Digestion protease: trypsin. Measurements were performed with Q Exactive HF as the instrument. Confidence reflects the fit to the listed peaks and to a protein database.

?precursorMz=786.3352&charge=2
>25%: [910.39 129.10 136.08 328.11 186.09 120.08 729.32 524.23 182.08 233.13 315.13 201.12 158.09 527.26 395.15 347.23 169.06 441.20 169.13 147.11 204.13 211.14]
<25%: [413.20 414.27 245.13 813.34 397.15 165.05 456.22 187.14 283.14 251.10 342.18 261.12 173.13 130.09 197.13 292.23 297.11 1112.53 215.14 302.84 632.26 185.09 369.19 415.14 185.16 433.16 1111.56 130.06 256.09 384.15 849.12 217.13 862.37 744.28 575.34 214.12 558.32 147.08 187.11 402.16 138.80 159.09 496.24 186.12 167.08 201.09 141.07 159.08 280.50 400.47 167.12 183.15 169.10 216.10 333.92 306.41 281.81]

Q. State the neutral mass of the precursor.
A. In daltons, 1570.656, from (m/z − 1.00728) × 2.

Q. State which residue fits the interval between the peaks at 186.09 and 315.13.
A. The gap amounts to 129.04; the matching residue is glutamate (E) at residue mass 129.04.

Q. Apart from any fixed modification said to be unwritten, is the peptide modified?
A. No, none.

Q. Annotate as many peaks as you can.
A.
- y9, 910.39
- Y immonium, 136.08
- b2, 186.09
- F immonium, 120.08
- y1, 182.08
- b3, 315.13
- a2, 158.09
- int. PPFGGA, 527.26
- b2-17, 169.06
- y8, 813.34
- int. PPFGG, 456.22
- int. PPF, 342.18
- y2, 297.11
- b4, 402.16
- int. GAS, 216.10

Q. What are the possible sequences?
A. NAESPYPPFGGASDY
Confidence in the match: near certain

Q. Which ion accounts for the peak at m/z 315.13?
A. The annotation at m/z 315.13 is b3, which stands for the first 3 residues (NAE), charge 1+.

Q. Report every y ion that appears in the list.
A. y1, y2, y8 and y9.